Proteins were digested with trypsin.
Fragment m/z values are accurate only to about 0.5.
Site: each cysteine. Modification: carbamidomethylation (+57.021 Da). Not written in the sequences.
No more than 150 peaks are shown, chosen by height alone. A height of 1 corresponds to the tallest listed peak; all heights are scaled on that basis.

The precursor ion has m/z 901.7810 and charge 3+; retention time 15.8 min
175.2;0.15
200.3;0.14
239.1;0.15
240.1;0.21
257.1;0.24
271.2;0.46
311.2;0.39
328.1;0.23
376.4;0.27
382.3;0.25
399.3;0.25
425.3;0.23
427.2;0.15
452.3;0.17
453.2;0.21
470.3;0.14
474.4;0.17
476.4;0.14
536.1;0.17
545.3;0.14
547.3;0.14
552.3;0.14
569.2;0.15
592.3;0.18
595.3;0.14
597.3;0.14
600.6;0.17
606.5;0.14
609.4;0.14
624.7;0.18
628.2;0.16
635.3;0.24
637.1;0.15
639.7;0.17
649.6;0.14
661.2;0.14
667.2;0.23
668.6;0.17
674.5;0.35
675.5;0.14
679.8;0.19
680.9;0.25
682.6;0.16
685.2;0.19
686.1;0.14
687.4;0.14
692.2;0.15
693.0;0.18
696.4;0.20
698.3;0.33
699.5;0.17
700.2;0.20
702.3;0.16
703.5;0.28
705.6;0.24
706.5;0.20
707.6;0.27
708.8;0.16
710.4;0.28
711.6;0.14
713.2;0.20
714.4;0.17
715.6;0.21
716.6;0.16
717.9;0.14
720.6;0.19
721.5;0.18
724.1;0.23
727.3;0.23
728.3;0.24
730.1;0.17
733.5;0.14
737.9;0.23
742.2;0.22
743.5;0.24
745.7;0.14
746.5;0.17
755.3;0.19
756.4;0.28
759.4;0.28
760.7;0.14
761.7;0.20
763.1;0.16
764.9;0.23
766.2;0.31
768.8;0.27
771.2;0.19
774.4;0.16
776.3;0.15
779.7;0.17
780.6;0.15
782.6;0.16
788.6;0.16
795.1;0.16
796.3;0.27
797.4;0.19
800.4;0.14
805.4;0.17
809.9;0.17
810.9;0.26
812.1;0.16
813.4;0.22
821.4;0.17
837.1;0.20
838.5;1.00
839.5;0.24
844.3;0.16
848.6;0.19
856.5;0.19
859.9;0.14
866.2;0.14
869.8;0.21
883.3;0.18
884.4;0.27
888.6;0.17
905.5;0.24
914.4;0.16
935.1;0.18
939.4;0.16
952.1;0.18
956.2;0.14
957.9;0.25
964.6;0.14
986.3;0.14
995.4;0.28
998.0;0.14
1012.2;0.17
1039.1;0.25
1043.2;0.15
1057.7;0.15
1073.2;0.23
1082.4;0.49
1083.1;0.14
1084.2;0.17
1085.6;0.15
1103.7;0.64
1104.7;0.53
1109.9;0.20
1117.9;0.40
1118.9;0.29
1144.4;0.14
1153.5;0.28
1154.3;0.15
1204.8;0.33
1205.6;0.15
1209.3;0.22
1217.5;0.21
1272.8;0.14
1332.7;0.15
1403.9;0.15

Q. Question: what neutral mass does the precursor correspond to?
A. 2702.321 Da, found by subtracting 1.00728 from the m/z and multiplying the difference by 3.

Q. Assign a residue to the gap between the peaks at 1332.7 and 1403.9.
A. The spacing comes out at 71.2. That corresponds to alanine (A), residue mass 71.0.

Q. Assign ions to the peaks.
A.
ion	m/z
b3	271.2
y3	376.4
b4	399.3
b5	470.3
y5	592.3
y6	720.6
y14^2+	766.2
y7	848.6
y8	905.5
y19^2+	995.4
y21^2+	1082.4
y10	1103.7
y10 M+1	1104.7
y22^2+	1117.9
y11	1204.8
y11 M+1	1205.6
y12	1332.7
y13	1403.9

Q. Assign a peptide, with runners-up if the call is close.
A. AAQQAASSSGQGQQAQTPTGKQTDKTK
Estimated confidence: 0.99
Runners-up: none

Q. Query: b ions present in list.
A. b3, b4 and b5.

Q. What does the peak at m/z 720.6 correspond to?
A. That peak, m/z 720.6, is y6: the last 6 residues (QTDKTK), charge 1+.

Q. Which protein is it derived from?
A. Casein kinase I isoform alpha (Csnk1a1, Q8BK63), residues 305 to 331.